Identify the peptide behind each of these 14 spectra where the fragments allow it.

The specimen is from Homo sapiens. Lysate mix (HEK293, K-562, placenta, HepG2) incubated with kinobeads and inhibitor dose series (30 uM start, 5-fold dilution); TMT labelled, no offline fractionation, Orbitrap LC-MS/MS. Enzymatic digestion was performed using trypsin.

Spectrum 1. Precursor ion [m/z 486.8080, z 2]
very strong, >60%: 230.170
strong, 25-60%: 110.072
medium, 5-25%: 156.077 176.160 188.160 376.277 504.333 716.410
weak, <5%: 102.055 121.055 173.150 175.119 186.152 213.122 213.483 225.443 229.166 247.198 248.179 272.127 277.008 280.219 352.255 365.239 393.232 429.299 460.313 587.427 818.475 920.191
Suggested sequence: unidentified

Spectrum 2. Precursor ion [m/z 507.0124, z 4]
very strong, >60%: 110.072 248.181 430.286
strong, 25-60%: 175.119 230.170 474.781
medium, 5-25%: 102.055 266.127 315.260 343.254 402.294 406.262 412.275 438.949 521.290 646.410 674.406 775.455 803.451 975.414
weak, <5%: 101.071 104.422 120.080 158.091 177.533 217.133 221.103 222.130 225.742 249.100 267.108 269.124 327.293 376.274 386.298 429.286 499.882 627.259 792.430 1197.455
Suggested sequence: no confident match

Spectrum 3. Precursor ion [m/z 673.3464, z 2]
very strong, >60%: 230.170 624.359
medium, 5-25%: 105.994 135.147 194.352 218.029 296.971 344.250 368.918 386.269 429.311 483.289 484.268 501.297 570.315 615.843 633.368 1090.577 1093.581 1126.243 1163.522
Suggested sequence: no peptide assigned

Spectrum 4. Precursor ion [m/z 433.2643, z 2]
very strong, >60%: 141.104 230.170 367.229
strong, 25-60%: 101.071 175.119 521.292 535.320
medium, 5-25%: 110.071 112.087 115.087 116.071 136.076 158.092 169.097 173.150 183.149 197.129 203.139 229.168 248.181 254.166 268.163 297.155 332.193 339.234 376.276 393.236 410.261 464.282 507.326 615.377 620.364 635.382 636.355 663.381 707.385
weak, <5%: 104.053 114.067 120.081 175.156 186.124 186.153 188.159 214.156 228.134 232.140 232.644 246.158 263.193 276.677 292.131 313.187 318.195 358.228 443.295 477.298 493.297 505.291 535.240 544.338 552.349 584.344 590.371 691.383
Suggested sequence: no peptide assigned

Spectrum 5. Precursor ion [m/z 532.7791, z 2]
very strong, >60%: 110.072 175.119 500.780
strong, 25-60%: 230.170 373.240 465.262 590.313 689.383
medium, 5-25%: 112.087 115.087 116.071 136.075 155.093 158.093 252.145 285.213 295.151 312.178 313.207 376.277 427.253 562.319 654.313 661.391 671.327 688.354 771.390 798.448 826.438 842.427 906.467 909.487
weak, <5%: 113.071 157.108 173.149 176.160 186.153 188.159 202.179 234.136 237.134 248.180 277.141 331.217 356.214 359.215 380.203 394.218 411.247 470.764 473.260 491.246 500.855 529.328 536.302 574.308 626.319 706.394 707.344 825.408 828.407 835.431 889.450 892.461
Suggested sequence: none found

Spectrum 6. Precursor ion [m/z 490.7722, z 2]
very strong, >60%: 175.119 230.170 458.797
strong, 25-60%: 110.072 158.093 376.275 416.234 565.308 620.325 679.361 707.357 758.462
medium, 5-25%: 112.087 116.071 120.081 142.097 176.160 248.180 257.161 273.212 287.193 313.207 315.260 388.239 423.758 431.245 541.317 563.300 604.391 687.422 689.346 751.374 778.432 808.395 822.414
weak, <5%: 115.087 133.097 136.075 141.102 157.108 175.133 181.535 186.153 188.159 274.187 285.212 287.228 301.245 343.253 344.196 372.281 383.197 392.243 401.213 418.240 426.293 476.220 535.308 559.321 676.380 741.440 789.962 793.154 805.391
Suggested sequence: [TMT6plex]-GEFGSVR
Estimated probability: 0.80
Could also be: none
Annotation: imm. R-NH3 (112.087) | imm. F (120.081) | y1-H2O (157.108) | y1-NH3 (158.093) | y1 (175.119) | whole tag (230.170) | y2-NH3 (257.161) | y2 (274.187) | b1 (287.193) | y3-NH3 (344.196) | a2 (388.239) | y4-NH3 (401.213) | b2 (416.234) | y4 (418.240) | a3 (535.308) | b3 (563.300) | y5 (565.308) | b4 (620.325) | a5 (679.361) | b5-H2O (689.346) | b5 (707.357)

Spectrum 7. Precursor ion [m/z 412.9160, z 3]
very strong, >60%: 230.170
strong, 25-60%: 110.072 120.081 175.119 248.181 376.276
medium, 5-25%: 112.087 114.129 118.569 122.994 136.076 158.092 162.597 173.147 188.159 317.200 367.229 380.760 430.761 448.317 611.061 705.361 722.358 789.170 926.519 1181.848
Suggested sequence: none found

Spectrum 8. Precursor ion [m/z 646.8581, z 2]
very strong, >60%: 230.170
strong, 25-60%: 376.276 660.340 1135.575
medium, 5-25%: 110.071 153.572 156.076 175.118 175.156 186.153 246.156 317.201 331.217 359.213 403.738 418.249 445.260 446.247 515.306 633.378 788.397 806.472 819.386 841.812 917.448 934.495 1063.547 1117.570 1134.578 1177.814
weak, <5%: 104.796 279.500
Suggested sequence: [TMT6plex]-ESVDQEK[TMT6plex]
Estimated probability: 0.55
Could also be: none
Annotation: whole tag (230.170) | a1 (331.217) | b1 (359.213) | y1 (376.276) | a2 (418.249) | b2 (446.247) | y3 (633.378) | b4 (660.340) | b5 (788.397) | b6 (917.448) | y6 (934.495)

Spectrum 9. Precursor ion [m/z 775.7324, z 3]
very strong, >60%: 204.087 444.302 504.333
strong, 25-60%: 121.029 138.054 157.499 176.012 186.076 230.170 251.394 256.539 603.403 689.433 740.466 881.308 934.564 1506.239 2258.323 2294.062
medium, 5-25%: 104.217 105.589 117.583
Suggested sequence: no reliable match

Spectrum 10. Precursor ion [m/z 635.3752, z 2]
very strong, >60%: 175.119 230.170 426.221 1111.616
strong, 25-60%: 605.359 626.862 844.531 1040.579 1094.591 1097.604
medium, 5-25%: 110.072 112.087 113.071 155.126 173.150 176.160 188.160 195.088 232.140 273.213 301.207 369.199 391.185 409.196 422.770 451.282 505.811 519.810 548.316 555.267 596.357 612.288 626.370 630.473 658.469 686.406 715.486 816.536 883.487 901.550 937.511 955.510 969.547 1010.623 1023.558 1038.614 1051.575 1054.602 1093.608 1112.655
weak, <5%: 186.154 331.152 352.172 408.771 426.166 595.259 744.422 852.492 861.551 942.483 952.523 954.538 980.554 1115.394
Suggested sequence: [TMT6plex]-AK[TMT6plex]GEGHGR
Estimated probability: 0.95
Could also be: none
Annotation: imm. H (110.072) | imm. R-NH3 (112.087) | y1 (175.119) | internal GH (195.088) | whole tag (230.170) | y2 (232.140) | a1 (273.213) | b1 (301.207) | y3-NH3 (352.172) | y3 (369.199) | y4-NH3 (409.196) | b4++ (422.770) | y4 (426.221) | b5++ (451.282) | b6++ (519.810) | b7++ (548.316) | y5 (555.267) | y6-NH3 (595.259) | y6 (612.288) | precursor-H2O++ (626.370) | precursor-NH3++ (626.862) | a2 (630.473) | b2 (658.469) | b3 (715.486) | a4 (816.536) | b4 (844.531) | b5 (901.550) | y7-NH3 (952.523) | y7 (969.547) | a6 (1010.623) | b6 (1038.614)

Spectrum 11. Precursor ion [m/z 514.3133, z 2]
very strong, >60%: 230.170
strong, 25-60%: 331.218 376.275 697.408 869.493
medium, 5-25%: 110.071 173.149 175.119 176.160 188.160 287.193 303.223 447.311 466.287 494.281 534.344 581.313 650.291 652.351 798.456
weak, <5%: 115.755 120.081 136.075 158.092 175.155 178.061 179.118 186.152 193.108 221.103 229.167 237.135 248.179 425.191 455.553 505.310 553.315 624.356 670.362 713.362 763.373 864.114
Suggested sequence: not identified

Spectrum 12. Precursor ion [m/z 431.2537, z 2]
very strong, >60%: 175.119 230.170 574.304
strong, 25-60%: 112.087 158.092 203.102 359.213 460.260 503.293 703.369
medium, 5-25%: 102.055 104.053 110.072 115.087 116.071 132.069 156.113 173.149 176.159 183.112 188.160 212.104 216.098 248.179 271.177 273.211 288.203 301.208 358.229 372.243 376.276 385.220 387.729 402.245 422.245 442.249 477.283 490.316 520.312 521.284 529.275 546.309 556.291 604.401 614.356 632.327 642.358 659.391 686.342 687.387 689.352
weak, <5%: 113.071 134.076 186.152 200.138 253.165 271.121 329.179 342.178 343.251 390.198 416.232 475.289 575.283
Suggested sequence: no confident match

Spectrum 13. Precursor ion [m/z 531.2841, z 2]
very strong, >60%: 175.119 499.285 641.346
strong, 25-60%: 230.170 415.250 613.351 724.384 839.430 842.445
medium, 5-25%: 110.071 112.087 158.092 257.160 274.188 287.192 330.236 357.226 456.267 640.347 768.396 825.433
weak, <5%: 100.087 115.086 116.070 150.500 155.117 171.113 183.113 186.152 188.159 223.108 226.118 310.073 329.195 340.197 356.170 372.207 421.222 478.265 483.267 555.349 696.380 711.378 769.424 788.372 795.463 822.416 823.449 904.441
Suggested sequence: unidentified

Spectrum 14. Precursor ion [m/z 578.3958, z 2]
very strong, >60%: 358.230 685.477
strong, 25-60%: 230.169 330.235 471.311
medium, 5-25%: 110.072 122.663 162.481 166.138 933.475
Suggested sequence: unassigned